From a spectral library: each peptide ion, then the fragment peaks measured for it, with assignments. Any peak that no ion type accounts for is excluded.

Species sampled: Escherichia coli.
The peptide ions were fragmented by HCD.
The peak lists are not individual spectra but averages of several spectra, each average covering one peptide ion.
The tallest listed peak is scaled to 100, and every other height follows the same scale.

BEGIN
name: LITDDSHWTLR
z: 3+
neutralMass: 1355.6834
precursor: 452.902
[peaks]
199.180 / 100% a2
565.765 / 94% y9++
575.330 / 83% y4
389.250 / 33% y3
457.727 / 29% y7++
175.119 / 27% y1
712.389 / 27% y5
515.240 / 27% y8++
356.698 / 26% y5++
400.214 / 25% y6++
914.447 / 25% y7
799.421 / 22% y6
217.082 / 20% TD internal
556.759 / 18% y9-H2O++
227.175 / 15% b2
189.087 / 13% TD-CO internal
288.203 / 11% y2
332.108 / 10% TDD internal
225.098 / 10% SH internal
622.307 / 10% y10++
END
Assignment confidence: near certain

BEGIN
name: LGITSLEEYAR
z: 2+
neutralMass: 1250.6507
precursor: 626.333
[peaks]
968.463 / 100% y8
867.416 / 77% y7
667.299 / 32% y5
136.075 / 31% imm. Y
780.387 / 30% y6
175.118 / 29% y1
171.112 / 24% b2
1138.580 / 20% y10
201.123 / 19% SL internal
538.261 / 18% y4
215.139 / 18% IT internal
143.118 / 16% a2
197.128 / 14% IT-H2O internal
284.197 / 13% b3
187.143 / 13% IT-CO internal
409.219 / 12% y3
385.246 / 11% b4
1081.550 / 10% y9
367.232 / 9% b4-H2O
END
Assignment confidence: near certain